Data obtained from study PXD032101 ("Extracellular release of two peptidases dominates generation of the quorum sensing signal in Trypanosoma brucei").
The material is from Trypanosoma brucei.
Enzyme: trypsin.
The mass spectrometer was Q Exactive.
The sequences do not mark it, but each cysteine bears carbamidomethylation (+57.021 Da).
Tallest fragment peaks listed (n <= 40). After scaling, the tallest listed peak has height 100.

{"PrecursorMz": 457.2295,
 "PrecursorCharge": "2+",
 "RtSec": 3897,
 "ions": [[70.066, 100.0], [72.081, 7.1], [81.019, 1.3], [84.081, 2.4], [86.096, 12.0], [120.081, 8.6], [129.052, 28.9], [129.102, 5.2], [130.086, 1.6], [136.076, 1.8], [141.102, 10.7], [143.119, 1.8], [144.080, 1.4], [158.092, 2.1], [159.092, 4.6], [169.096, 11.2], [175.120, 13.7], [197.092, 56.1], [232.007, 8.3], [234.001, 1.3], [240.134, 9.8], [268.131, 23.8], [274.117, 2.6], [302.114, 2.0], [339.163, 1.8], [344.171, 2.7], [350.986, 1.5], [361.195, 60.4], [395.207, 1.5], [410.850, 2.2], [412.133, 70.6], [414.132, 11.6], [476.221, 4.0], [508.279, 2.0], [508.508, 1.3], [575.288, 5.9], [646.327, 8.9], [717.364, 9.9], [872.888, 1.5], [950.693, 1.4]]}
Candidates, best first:
  [+27.9949]-APAAVDWR (85%)
Modifications: formylation on the N-terminus; Theoretical neutral mass: 912.4454 Da; Bond coverage: 6 of 7; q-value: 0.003; Species: Trypanosoma brucei; Order not fixed by the main ion series: A1-P2
Annotation:
m/z 70.066: imm P
m/z 72.081: imm V
m/z 158.092: y1-NH3
m/z 159.092: imm W
m/z 169.096: a2
m/z 175.120: y1
m/z 197.092: b2
m/z 240.134: a3
m/z 268.131: b3
m/z 274.117: DW-CO internal
m/z 302.114: DW internal
m/z 339.163: b4
m/z 344.171: y2-NH3
m/z 361.195: y2
m/z 476.221: y3
m/z 575.288: y4
m/z 646.327: y5
m/z 717.364: y6